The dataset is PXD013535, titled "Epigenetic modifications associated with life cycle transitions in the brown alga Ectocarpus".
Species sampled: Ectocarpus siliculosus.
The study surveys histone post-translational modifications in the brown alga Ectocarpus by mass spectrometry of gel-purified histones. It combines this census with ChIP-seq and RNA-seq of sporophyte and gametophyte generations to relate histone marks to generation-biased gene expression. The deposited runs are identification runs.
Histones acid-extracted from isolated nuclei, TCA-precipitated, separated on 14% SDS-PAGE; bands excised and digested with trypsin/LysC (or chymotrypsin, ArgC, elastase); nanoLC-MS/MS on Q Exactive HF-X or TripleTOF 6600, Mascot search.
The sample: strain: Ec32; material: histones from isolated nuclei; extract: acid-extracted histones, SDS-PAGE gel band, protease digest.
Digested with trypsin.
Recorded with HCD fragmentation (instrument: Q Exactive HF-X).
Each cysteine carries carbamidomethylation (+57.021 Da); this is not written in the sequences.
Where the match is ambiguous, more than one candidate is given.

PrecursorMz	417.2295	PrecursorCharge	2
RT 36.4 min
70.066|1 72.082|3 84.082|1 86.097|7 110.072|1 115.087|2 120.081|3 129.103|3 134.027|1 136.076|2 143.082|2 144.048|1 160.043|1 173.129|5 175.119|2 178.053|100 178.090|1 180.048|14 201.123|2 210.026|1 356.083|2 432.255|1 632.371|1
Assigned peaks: [(143.082, "b2 +AA"), (129.103, "y1-H2O"), (115.087, "a2"), (84.082, "imm. K-NH3"), (86.097, "imm. L/I")]
Putative peptide: AALSAWSK
Confidence in the match: tentative, 60%